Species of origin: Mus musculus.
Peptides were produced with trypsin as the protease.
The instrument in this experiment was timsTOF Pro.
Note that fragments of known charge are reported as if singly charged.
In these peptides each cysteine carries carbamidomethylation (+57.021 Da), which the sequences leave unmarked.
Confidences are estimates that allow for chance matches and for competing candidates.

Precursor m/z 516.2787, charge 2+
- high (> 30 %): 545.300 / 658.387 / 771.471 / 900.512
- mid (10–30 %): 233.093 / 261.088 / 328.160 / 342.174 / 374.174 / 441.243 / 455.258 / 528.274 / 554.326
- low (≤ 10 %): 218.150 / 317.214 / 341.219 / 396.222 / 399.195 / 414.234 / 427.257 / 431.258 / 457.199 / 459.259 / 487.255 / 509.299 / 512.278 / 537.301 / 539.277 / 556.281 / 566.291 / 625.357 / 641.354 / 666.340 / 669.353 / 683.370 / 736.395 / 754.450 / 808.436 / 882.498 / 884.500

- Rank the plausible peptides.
  1. MELINNVAK: 99%

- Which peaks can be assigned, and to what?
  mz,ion
218.15,y2
233.09,a2
261.09,b2
317.21,y3
328.16,NNV internal
341.22,LIN internal
342.17,INN internal
374.17,b3
399.20,NNVA internal
414.23,y4-NH3
431.26,y4
441.24,INNV internal
455.26,LINN internal
459.26,a4
487.26,b4
528.27,y5-NH3
545.30,y5
641.35,y6-NH3
658.39,y6
754.45,y7-NH3
771.47,y7
882.50,y8-H2O
900.51,y8

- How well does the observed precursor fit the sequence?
  The error is -5.1 ppm relative to the theoretical m/z of 516.2813.

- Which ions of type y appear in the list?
  y2, y3, y4, y5, y6, y7 and y8.

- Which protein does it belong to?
  ATP synthase F(1) complex catalytic subunit beta, mitochondrial (Atp5f1b, P56480), residues 217 to 225.

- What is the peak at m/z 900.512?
  m/z 900.512, ion y8, the last 8 residues (ELINNVAK), charge 1+.